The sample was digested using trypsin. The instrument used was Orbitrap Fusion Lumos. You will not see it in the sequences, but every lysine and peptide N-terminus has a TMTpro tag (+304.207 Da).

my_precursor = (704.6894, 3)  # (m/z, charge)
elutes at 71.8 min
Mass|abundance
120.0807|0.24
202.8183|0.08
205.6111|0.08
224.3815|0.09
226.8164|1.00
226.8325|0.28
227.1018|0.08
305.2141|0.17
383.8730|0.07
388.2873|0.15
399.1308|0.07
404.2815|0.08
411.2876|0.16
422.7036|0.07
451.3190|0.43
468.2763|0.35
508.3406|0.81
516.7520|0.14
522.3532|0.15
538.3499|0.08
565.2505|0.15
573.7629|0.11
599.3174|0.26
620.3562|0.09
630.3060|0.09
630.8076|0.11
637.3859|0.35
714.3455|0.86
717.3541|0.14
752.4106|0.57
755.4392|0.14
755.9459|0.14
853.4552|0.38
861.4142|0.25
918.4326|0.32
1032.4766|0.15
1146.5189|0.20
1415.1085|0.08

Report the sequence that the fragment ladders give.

Precursor (3+) at m/z 704.6894: neutral mass 2111.046 Da.

y ladder, read from the C-terminal end, beginning with water plus a proton (19.018):
y1 451.3190: +432.3012 = K(+304.21)
y2 508.3406: +57.0216 = G
y3 637.3859: +129.0453 = E
y4 752.4106: +115.0247 = D
y5 853.4552: +101.0446 = T
The last y ion falls 1258.60 short of MH+, which corresponds to an open gap

Stepping through the b ions from the N-terminus, beginning from a proton (1.007):
b1 468.2763: +467.2690 = Y with the terminal +304.21
b2 599.3174: +131.0411 = M
b3 714.3455: +115.0281 = D
b4 861.4142: +147.0687 = F
b5 918.4326: +57.0184 = G
b6 1032.4766: +114.0440 = N
b7 1146.5189: +114.0423 = N

Joining the ladders at b 1146.5189 and y 853.4552: 113.09 = L/I

Spectrum assigned to YMDFGNNLTDEGK (calc. 2111.049 Da). Telling L from I takes more than these masses.

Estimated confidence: firm, 99%
Matched peaks:
120.08  imm(F)
305.21  whole tag
451.32  y(1)
468.28  b(1)
508.34  y(2)
599.32  b(2)
620.36  y(3)-NH3
637.39  y(3)
714.35  b(3)
752.41  y(4)
853.46  y(5)
861.41  b(4)
918.43  b(5)
1032.48  b(6)
1146.52  b(7)